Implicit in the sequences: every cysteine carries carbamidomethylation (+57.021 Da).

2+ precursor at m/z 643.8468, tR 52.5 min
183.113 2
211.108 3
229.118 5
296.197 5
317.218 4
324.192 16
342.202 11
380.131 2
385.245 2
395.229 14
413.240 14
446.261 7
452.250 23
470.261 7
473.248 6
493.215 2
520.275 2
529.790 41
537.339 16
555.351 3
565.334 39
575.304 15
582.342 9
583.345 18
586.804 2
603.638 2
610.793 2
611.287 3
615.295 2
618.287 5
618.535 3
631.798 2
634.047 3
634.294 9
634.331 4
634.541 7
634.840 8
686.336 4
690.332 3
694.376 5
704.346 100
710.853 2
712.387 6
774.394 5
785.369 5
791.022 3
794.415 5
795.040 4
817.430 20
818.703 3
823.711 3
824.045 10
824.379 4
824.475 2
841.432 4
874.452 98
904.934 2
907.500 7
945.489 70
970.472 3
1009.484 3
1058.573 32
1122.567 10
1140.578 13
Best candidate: EVIAGIEEEGIK
Match probability: 0.99
Modified residues: none
Explained intensity: 81%
Bond coverage: 9 of 11
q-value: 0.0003
Interpreted peaks:
y(3) 317.218
y(4) 446.261
y(5) 575.304
y(6) 704.346
y(7) 817.430
y(8) 874.452
y(9) 945.489
y(9)²⁺ 473.248
y(10) 1058.573
y(10)²⁺ 529.790
b(2) 229.118
b(3) 342.202
b(4) 413.240
b(5) 470.261
b(6) 583.345
b(7) 712.387
b(8) 841.432
b(9) 970.472
b(11) 1140.578
y(6)-H2O 686.336
b(2)-H2O 211.108
b(3)-H2O 324.192
b(4)-H2O 395.229
b(5)-H2O 452.250
b(6)-H2O 565.334
b(7)-H2O 694.376
b(10)-H2O 1009.484
b(11)-H2O 1122.567
a(4) 385.245
a(6) 555.351
parent-H2O²⁺ 634.840

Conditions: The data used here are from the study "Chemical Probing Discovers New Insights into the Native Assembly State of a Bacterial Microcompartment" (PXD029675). Sample species: Salmonella enterica subsp. enterica serovar Typhimurium str. LT2. The sample: strain: LT2; treatment: DSSO cross-linker. Cleavage enzyme: trypsin. Measured on Orbitrap Fusion Lumos (CID).